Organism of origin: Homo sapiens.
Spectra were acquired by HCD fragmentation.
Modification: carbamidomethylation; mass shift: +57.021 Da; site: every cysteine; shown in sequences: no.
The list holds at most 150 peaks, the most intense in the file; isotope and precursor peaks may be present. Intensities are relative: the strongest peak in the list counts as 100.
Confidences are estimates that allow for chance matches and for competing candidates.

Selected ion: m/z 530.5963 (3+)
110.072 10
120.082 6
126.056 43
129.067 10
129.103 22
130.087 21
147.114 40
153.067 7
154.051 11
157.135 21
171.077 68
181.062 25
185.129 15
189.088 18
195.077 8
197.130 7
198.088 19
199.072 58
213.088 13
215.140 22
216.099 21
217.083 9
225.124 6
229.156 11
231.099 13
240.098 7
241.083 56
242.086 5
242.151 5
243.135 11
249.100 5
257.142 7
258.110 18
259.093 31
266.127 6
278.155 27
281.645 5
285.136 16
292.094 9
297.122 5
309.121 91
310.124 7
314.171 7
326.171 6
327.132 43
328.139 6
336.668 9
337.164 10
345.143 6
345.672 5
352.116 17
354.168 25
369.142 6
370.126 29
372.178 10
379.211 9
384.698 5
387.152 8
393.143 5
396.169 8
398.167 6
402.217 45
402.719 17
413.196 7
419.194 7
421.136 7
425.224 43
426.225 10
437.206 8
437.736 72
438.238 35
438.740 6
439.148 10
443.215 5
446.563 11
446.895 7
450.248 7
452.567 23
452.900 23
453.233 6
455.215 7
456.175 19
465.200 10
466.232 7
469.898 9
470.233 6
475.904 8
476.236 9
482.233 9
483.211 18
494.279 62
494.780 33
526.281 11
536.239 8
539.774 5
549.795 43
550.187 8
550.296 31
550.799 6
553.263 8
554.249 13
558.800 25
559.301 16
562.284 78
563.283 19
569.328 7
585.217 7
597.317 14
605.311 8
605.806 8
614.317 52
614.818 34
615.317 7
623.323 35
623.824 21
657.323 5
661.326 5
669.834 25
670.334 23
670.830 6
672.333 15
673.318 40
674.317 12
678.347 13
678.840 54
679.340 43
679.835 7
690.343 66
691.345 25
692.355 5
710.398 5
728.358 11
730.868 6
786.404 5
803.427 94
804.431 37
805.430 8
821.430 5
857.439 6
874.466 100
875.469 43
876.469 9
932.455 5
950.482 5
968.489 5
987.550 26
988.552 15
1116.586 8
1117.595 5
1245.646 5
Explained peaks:
110.072 → imm(H)
120.082 → imm(F)
129.103 → y1-H2O
130.087 → y1-NH3
147.114 → y1
157.135 → int. LA-CO
185.129 → int. LA
189.088 → a2
198.088 → int. SQ-H2O
199.072 → b2-H2O
215.140 → int. EL-CO
216.099 → int. SQ
217.083 → b2
225.124 → int. EL-H2O
231.099 → int. EE-CO
240.098 → int. QE-H2O
241.083 → int. EE-H2O
242.086 → int. EE-H2O isotope
242.151 → int. LQ
243.135 → int. EL
257.142 → int. HF-CO
258.110 → int. QE
259.093 → int. EE
266.127 → int. QH
278.155 → y2
281.645 → y4²⁺
285.136 → int. HF
314.171 → int. ELA
327.132 → b3-H2O
337.164 → y5-NH3²⁺
345.143 → b3
345.672 → y5²⁺
354.168 → int. EEL-H2O
369.142 → int. QEE-H2O
372.178 → int. EEL
379.211 → int. LQH
387.152 → int. QEE
402.217 → y6²⁺
402.719 → y6²⁺ isotope
413.196 → int. QHF
425.224 → y3
426.225 → y3 isotope
437.736 → y7²⁺
438.238 → y7²⁺ isotope
438.740 → y7²⁺ 2nd isotope
443.215 → int. EELA
450.248 → int. ALQH
456.175 → b4-H2O
494.279 → y8²⁺
494.780 → y8²⁺ isotope
526.281 → int. LQHF
549.795 → y9-H2O²⁺
550.296 → y9-H2O²⁺ isotope
550.799 → y9-H2O²⁺ 2nd isotope
558.800 → y9²⁺
559.301 → y9²⁺ isotope
562.284 → y4
563.283 → y4 isotope
585.217 → b5-H2O
614.317 → y10-H2O²⁺
614.818 → y10-H2O²⁺ isotope
615.317 → y10-H2O²⁺ 2nd isotope
623.323 → y10²⁺
623.824 → y10²⁺ isotope
673.318 → y5-NH3
674.317 → y5-NH3 isotope
678.347 → y11-H2O²⁺
678.840 → y11-NH3²⁺
679.340 → y11-NH3²⁺ isotope
679.835 → y11-NH3²⁺ 2nd isotope
690.343 → y5
691.345 → y5 isotope
730.868 → y12²⁺
786.404 → y6-NH3
803.427 → y6
804.431 → y6 isotope
805.430 → y6 2nd isotope
857.439 → y7-NH3
874.466 → y7
875.469 → y7 isotope
876.469 → y7 2nd isotope
987.550 → y8
988.552 → y8 isotope
1116.586 → y9
1117.595 → y9 isotope
1245.646 → y10
Putative peptide: ESQEELALQHFMK (99%)
Calculated monoisotopic mass: 1588.7555 Da
Precursor mass error: +7.2 ppm
Source protein: TNF receptor-associated factor 1 (TRAF1, Q13077)
Order not shown by the fragments: none